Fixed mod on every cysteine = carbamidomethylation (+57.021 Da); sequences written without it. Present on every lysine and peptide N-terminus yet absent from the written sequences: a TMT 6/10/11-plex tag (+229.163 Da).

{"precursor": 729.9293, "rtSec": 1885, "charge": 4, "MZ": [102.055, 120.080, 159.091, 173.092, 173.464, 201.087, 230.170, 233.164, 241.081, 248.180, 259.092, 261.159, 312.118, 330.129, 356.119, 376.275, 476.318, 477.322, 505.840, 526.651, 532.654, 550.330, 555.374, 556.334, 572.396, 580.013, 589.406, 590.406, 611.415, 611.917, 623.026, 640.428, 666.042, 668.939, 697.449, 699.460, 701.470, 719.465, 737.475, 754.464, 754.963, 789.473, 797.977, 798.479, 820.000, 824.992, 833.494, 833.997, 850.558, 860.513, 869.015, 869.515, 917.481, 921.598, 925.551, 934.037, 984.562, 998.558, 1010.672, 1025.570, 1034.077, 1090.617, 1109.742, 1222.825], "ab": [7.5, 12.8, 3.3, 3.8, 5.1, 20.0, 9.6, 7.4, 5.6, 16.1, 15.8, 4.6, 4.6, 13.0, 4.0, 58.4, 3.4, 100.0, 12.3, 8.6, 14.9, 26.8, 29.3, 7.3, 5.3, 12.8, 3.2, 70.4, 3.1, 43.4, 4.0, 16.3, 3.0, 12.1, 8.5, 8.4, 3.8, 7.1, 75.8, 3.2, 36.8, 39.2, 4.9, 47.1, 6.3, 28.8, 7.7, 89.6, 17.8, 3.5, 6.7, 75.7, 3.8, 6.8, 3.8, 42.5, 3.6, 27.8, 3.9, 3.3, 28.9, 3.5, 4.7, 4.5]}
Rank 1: NKPLVVIGGGDSAAEEALFLTK (99%)
Mods: only the fixed ones | Precursor mass error: -2.0 ppm | Share of listed intensity explained: 86% | Cleavages seen: 18 of 21 | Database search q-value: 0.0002
Marked peaks:
- 102.055: imm. E
- 120.080: imm. F
- 173.092: internal AE-CO
- 201.087: internal AE
- 230.170: intact tag
- 233.164: internal LF-CO
- 241.081: internal EE-H2O
- 259.092: internal EE
- 261.159: internal LF
- 312.118: internal AEE-H2O
- 330.129: internal AEE
- 376.275: y1
- 477.322: y2
- 505.840: b5²⁺
- 555.374: b6²⁺
- 572.396: y3-H2O
- 590.406: y3
- 611.917: b7²⁺
- 640.428: b8²⁺
- 668.939: b9²⁺
- 697.449: b10²⁺
- 701.470: b2
- 719.465: y4-H2O
- 737.475: y4
- 754.963: b11²⁺
- 789.473: b12-H2O²⁺
- 798.479: b12²⁺
- 824.992: b13-H2O²⁺
- 833.997: b13²⁺
- 850.558: y5
- 860.513: b14-H2O²⁺
- 869.515: b14²⁺
- 921.598: y6
- 934.037: b15²⁺
- 998.558: b16²⁺
- 1010.672: b5
- 1025.570: b17-NH3²⁺
- 1034.077: b17²⁺
- 1090.617: b18²⁺
- 1109.742: b6
- 1222.825: b7

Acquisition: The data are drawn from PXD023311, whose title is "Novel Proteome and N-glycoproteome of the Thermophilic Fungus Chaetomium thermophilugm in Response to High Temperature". Organism: Thermochaetoides thermophila. Recorded for this sample: strain: CGMCC 3.17990; material: mycelium; medium: CCM medium; time: 3 days growth; temperature: 30, 50 and 55 °C mixed in one TMT set; fraction: 10. Digest: trypsin. Spectra were recorded on Q Exactive Plus using HCD fragmentation.